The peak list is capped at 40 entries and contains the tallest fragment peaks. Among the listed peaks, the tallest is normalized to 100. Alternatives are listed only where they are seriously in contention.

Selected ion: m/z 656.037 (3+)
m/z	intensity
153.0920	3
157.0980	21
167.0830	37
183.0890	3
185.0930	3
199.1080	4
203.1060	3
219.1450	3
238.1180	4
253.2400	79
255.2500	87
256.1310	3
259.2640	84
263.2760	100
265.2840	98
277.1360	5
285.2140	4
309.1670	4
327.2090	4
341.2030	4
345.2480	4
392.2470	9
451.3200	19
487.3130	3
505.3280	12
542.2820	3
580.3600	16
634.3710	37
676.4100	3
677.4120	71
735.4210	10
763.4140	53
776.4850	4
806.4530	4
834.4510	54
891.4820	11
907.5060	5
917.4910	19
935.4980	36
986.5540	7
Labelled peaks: y1 at 451.32; y2 at 580.36; y3 at 677.41; y4 at 776.49; b1 at 392.25; b2 at 505.33; b3 at 634.37; b4 at 763.41; b5 at 834.45; b6 at 935.50; b2-H2O at 487.31; b6-H2O at 917.49; a4 at 735.42; a5 at 806.45; a6 at 907.51; int. PSA-H2O at 238.12; int. PSA at 256.13
Match: (tmtpro)-SIEEATPSAVPEK(tmtpro), very strong
PTMs: a TMTpro tag on the N-terminus and a TMTpro tag on K13
Chemical formula: C74[13C]14H146N16[15N]4O29
Calculated monoisotopic mass: 1965.0916 Da
Cleavages seen: 10 of 12
Order taken from the database: P7-A9

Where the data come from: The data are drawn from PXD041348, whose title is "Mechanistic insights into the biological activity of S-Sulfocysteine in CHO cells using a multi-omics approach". The sample is from Cricetulus griseus. Recorded for this sample: run type: fraction series; strain: CHO-K1 GS; material: cells; extract: tryptic peptides, high pH reversed-phase fraction; fraction: fraction 2. Cleaved with trypsin. Spectrometer: timsTOF Pro.